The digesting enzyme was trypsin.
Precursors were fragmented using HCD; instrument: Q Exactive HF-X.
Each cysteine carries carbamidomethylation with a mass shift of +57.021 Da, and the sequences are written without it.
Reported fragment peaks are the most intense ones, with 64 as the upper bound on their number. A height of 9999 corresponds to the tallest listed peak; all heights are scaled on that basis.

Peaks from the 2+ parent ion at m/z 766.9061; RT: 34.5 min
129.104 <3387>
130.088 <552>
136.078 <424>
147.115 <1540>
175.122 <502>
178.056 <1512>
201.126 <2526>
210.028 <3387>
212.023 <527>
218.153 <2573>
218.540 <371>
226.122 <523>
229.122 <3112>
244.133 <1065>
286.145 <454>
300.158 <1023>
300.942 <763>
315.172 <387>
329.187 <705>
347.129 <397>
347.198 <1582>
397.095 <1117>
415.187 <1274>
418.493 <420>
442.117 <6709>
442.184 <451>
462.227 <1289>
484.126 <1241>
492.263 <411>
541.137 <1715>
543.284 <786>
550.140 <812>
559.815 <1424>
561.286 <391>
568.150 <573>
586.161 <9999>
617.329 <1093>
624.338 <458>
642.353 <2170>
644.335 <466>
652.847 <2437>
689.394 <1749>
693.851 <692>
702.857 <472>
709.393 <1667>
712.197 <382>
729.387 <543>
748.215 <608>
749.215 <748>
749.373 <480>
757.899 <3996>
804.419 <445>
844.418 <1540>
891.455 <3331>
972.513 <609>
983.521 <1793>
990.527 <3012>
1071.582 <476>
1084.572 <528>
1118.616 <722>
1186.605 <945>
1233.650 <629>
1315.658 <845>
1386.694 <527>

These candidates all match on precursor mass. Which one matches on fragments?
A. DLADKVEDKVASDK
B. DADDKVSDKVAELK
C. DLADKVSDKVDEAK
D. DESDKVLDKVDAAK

DLADKVSDKVDEAK, candidate C.

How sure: 0.99
Peak assignments:
129.104 y1-H2O
130.088 y1-NH3
147.115 y1
201.126 a2
218.153 y2
229.122 b2
244.133 int(DK)
300.158 b3
315.172 int(ADK)
329.187 y3-H2O
347.198 y3
415.187 b4
462.227 y4
543.284 b5
559.815 y10 2+
617.329 y11 2+
624.338 b6-H2O
642.353 b6
644.335 y12-NH3 2+
652.847 y12 2+
689.394 y6
693.851 b13 2+
709.393 y13 2+
729.387 b7
757.899 precursor-H2O 2+
804.419 y7
844.418 b8
891.455 y8
972.513 b9
990.527 y9
1071.582 b10
1118.616 y10
1186.605 b11
1233.650 y11
1315.658 b12
1386.694 b13